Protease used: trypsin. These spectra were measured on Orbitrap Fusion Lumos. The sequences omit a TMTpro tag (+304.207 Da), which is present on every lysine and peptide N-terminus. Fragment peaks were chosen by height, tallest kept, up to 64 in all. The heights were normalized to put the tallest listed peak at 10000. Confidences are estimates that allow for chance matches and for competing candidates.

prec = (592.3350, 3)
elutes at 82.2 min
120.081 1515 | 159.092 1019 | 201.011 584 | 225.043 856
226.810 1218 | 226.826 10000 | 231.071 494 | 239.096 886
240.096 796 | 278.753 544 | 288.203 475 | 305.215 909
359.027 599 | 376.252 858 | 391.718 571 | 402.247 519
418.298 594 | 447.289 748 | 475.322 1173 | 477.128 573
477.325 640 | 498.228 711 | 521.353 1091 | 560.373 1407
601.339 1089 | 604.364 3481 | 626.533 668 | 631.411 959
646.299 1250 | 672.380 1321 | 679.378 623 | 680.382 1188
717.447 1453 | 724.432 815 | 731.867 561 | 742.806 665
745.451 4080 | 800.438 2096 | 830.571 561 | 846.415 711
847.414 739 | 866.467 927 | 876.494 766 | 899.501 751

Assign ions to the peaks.
288.203 (y2 +LR), 402.247 (y3 +N), 601.339 (y5 +AQ), 672.380 (y6 +A), 800.438 (y7 +Q), 899.501 (y8 +V), 376.252 (b1 +A), 447.289 (b2 +A), 560.373 (b3 +L), 631.411 (b4 +A), 745.451 (b5 +N), 876.494 (b6 +M), 305.215 (intact tag)

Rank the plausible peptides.
#1 AALANMVQAAQNLR (0.99)

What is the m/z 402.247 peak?
The ion observed at m/z 402.247 is y3. It represents the last 3 residues (NLR), charge 1+.

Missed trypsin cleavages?
There are none.